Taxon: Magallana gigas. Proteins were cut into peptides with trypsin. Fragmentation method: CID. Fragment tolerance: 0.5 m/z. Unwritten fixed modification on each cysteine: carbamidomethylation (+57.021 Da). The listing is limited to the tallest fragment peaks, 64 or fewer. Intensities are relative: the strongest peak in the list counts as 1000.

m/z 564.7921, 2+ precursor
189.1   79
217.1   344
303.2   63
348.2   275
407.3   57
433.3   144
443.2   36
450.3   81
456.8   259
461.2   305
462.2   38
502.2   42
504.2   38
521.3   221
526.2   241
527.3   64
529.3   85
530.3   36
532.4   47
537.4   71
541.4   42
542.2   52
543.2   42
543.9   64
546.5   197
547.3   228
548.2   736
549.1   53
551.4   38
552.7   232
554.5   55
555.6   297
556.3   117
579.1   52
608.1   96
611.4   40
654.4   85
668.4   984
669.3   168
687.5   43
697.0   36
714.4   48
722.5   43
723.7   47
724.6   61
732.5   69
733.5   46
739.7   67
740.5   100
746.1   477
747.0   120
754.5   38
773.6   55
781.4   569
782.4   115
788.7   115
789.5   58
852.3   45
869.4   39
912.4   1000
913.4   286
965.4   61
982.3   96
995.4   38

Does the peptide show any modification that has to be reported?
No, nothing to report.

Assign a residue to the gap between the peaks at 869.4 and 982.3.
The residue mass of leucine or isoleucine (L/I) is 113.1, which matches the gap of 112.9.

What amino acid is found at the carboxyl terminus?
Lysine (K)

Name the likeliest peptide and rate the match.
{"SEMIFNFLK": "99%"}

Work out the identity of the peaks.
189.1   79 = a2
217.1   344 = b2
303.2   63 = ?
348.2   275 = b3
407.3   57 = y3
433.3   144 = ?
443.2   36 = b4-H2O
450.3   81 = ?
456.8   259 = y7^2
461.2   305 = b4
462.2   38 = b4 M+1
502.2   42 = ?
504.2   38 = y4-NH3
521.3   221 = y4
526.2   241 = ?
527.3   64 = ?
529.3   85 = ?
530.3   36 = ?
532.4   47 = ?
537.4   71 = ?
541.4   42 = ?
542.2   52 = ?
543.2   42 = ?
543.9   64 = ?
546.5   197 = ?
547.3   228 = ?
548.2   736 = ?
549.1   53 = ?
551.4   38 = ?
552.7   232 = ?
554.5   55 = ?
555.6   297 = parent-H2O^2
556.3   117 = ?
579.1   52 = ?
608.1   96 = b5
611.4   40 = ?
654.4   85 = ?
668.4   984 = y5
669.3   168 = y5 M+1
687.5   43 = ?
697.0   36 = ?
714.4   48 = ?
722.5   43 = ?
723.7   47 = ?
724.6   61 = ?
732.5   69 = ?
733.5   46 = ?
739.7   67 = ?
740.5   100 = ?
746.1   477 = ?
747.0   120 = ?
754.5   38 = ?
773.6   55 = ?
781.4   569 = y6
782.4   115 = y6 M+1
788.7   115 = ?
789.5   58 = ?
852.3   45 = b7-NH3
869.4   39 = b7
912.4   1000 = y7
913.4   286 = y7 M+1
965.4   61 = b8-NH3
982.3   96 = b8
995.4   38 = ?